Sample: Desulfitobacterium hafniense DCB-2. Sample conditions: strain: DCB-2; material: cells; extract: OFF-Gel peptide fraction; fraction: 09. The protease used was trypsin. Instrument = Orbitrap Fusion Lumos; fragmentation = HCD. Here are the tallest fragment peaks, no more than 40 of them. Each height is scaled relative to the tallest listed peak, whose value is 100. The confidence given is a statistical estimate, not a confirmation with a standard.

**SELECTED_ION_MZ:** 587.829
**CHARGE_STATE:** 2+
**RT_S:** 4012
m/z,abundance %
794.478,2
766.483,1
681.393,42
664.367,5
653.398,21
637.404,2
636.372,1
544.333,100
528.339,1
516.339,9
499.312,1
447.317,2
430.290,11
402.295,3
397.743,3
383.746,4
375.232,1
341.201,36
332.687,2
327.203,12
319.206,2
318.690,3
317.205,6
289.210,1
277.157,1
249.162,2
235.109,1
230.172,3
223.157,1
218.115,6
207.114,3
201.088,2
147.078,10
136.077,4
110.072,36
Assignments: 110.072 -> Imm-H, 136.077 -> Imm-Y, 147.078 -> y1, 201.088 -> y2-17, 207.114 -> internal YA-28, 218.115 -> y2, 230.172 -> intact tag, 235.109 -> internal YA, 249.162 -> internal IY-28, 277.157 -> internal IY, 289.210 -> a1, 317.205 -> b1, 332.687 -> b4-17^2, 341.201 -> b4^2, 397.743 -> b5^2, 402.295 -> a2, 430.290 -> b2, 516.339 -> a3, 544.333 -> b3, 653.398 -> a4, 664.367 -> b4-17, 681.393 -> b4, 766.483 -> a5, 794.478 -> b5
Best candidate: (tmt)-SLNHIYAQ
Chance of being right: 99%
Modified residues: a TMT 6/10/11-plex tag on the N-terminus | Theoretical neutral mass: 1173.6345 Da | Explained intensity: 91% | Taxon: Desulfitobacterium hafniense | Residues the ladder does not order: none